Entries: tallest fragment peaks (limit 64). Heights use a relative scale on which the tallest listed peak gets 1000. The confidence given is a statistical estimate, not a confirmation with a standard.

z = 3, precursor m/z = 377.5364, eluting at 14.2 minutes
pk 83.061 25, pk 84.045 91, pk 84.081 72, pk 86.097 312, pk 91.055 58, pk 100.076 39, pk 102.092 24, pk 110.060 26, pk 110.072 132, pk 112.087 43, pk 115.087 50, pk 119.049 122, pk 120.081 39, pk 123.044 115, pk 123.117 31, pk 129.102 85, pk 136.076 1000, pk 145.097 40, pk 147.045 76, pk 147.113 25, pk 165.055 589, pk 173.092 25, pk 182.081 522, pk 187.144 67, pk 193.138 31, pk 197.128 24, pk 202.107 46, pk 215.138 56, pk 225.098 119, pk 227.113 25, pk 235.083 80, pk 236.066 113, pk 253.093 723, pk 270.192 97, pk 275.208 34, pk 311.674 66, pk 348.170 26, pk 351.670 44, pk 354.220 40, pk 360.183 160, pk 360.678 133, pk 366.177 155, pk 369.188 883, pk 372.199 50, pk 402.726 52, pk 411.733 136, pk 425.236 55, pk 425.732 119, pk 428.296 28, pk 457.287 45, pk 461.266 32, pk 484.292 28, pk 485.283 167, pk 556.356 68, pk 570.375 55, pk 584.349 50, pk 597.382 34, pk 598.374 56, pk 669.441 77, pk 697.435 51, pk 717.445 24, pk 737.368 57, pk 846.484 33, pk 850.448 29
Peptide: DHIQSRIVY (secure, 99%)
Modified residues: none | Elemental formula: C50H79N15O15 | Theoretical neutral mass: 1129.5880 Da | Precursor error: -0.6 ppm | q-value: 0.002 | Residues the ladder does not order: D1-H2, Q4-R6
Fragment matches: [(84.045, "immonium Q-NH3"), (86.097, "immonium L/I"), (110.072, "immonium H"), (112.087, "immonium R-NH3"), (136.076, "immonium Y"), (182.081, "y(1)"), (225.098, "a(2)"), (235.083, "b(2)-H2O"), (253.093, "b(2)"), (270.192, "internal-RI"), (348.170, "b(3)-H2O"), (360.183, "b(6)-H2O^2"), (360.678, "b(6)-NH3^2"), (366.177, "b(3)"), (369.188, "b(6)^2"), (372.199, "internal-QSR"), (425.732, "b(7)^2"), (485.283, "internal-IQSR"), (737.368, "b(6)"), (850.448, "b(7)")]

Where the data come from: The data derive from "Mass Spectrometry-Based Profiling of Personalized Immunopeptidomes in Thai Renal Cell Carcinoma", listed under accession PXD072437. The sample analysed here came from Homo sapiens. Sample details: material: kidney tumour tissue; clinical group: renal cell carcinoma; extract: HLA class I immunopeptides (W6/32 immunoprecipitation); fraction: 1. Keep in mind that nobody digested this sample with a protease before measuring it. What were the spectra measured on? Q Exactive HF.